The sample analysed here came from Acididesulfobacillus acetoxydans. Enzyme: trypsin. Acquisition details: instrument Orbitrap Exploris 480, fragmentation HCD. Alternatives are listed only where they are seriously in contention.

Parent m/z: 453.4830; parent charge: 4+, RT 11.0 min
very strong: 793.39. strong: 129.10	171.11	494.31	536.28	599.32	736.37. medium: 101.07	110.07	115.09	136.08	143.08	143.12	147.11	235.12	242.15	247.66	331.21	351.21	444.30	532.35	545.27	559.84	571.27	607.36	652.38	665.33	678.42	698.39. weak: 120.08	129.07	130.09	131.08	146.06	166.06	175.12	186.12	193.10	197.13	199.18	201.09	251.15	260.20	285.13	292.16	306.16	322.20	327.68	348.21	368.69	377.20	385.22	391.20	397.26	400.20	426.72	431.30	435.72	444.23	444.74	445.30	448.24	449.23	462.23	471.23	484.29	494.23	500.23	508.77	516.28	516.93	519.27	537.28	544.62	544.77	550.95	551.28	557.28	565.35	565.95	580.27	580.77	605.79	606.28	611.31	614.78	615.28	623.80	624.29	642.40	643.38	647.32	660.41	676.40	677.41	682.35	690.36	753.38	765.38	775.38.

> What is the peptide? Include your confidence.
{"AAGYRPHTSW[Dioxidation]SAPHIK": "good, 90%"}

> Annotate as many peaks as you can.
mz,ion
147.11,y_1
260.20,y_2
397.26,y_3
494.31,y_4
247.66,y_4 2+
565.35,y_5
652.38,y_6
143.08,b_2
519.27,b_5
753.38,b_7
377.20,b_7 2+
471.23,b_9 2+
580.27,b_10 2+
129.10,y_1-H2O
130.09,y_1-NH3
736.37,b_7-NH3
368.69,b_7-NH3 2+
462.23,b_9-H2O 2+
571.27,b_10-H2O 2+
614.78,b_11-H2O 2+
615.28,b_11-NH3 2+
115.09,a_2
449.23,p-NH3 4+
306.16,int. APH
348.21,int. PHI
110.07,imm H
136.08,imm Y
580.77,b_10 2+ iso1

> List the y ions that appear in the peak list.
y1, y2, y3, y4, y5 and y6.

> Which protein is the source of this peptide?
NarG-like domain protein (DEACI_2850, A0A8S0XYH1), residues 274 to 289.